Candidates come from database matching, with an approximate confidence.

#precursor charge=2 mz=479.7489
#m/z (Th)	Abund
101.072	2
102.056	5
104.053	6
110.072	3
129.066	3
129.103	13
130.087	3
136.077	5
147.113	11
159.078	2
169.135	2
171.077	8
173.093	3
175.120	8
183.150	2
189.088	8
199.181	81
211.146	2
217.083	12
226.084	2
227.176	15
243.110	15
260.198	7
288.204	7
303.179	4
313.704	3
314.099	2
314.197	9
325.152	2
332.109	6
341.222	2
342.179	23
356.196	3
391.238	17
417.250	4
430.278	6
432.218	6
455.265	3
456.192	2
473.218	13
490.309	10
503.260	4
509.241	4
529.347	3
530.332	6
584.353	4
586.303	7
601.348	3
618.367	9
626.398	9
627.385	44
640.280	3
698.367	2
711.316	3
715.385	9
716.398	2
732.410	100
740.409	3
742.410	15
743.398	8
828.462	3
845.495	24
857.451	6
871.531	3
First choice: TDDPLEIR [confident]
Formula: C40H67N11O16
Intensity explained: 21%
Cleavages seen: 6 of 7
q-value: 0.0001
Observed mass: 957.483 Da
Residues the ladder does not order: T1-D2
Fragment matches:
102.056  imm(E)
175.120  y1
189.088  a2
217.083  b2
288.204  y2
314.099  b3-18
314.197  y5^2+
332.109  b3
417.250  y3
530.332  y4
627.385  y5
742.410  y6
Likely interfering peptide: LINQVMLK, charge 2, m/z 479.79; its peaks: y1 147.113, b2 227.176, y2 260.198, b3 341.222, y3 391.238, y4 490.309, y5 618.367, y6 732.410, y7 845.495

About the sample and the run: Biological source: Desulfofundulus sp. TPOSR. Conditions of this sample: strain: TPOSR (DSM 110707); genome: GCF_011393055.1; material: cells; treatment: lactate (20 mM) as electron donor; time: mid-exponential phase. Proteins were subjected to digestion with trypsin. The measurements used Orbitrap Exploris 480 as the mass spectrometer and HCD for fragmentation.